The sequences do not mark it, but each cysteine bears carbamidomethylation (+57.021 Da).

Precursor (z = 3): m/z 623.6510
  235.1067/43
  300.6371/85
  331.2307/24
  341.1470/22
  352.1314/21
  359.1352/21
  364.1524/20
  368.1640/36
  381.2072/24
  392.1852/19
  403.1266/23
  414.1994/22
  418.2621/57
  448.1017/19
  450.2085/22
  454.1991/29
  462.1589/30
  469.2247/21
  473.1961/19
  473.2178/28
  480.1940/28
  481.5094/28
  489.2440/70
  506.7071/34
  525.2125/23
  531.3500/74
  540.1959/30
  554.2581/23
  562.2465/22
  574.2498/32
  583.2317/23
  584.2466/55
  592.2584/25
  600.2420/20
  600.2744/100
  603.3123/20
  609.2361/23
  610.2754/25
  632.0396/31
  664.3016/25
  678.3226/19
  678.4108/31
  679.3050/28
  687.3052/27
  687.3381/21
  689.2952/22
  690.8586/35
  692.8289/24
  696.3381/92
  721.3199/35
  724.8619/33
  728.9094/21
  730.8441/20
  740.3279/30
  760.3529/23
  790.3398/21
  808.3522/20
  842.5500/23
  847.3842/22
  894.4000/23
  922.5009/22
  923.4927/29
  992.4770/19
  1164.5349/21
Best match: NKDNQISFDEFLSIAK (prob. 90%)
Modified residues: none; Molecular formula: C83H129N21O28; Theoretical neutral mass: 1867.9316 Da; Precursor mass error: -0.2 ppm; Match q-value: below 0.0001; Precursor neutral mass: 1867.931 Da
Assigned peaks:
| m/z | ion |
|---|---|
| 600.2744 | b5 |
| 300.6371 | b5++ |
| 531.3500 | y5 |
| 418.2621 | y4 |
| 690.8586 | y12-NH3++ |
| 678.4108 | y6 |
| 454.1991 | b4-H2O |
| 331.2307 | y3 |
| 341.1470 | b3-NH3 |
| 392.1852 | b7-NH3++ |

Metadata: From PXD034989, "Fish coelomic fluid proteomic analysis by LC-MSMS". For digestion, trypsin was used. Spectra from timsTOF Pro.